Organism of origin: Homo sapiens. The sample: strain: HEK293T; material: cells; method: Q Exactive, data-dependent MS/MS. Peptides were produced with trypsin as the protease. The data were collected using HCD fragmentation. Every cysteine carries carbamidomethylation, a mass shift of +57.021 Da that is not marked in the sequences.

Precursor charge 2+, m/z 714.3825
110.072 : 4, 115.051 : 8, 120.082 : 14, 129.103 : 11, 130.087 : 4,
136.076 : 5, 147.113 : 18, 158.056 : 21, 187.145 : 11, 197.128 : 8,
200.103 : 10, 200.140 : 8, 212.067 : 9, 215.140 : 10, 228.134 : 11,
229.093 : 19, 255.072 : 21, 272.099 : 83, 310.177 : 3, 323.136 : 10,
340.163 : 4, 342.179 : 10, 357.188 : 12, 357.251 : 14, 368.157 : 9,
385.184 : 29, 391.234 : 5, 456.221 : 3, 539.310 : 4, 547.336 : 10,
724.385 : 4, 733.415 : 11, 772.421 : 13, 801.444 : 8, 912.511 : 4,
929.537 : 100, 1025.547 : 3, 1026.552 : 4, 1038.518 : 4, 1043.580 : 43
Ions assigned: 147.113 -> y1, 391.234 -> y3, 547.336 -> y4, 733.415 -> y5, 929.537 -> y7, 1043.580 -> y8, 158.056 -> b1, 272.099 -> b2, 385.184 -> b3, 129.103 -> y1-H2O, 130.087 -> y1-NH3, 912.511 -> y7-NH3, 1026.552 -> y8-NH3, 255.072 -> b2-NH3, 368.157 -> b3-NH3, 357.188 -> a3, 197.128 -> int. PV, 200.140 -> int. NL-CO, 228.134 -> int. NL, 342.179 -> int. NLN, 539.310 -> int. PVWR, 120.082 -> F immonium
Peptide matches:
#1 (+43.01)-NNLNPVWRPFK [firm]
Formula: C66H98N20O16 | Bonds covered: 8 of 10 | Protein match: Copine-3 (CPNE3, O75131) | Neutral mass: 1426.750 Da | Order not fixed by the main ion series: P5-V6, P9-F10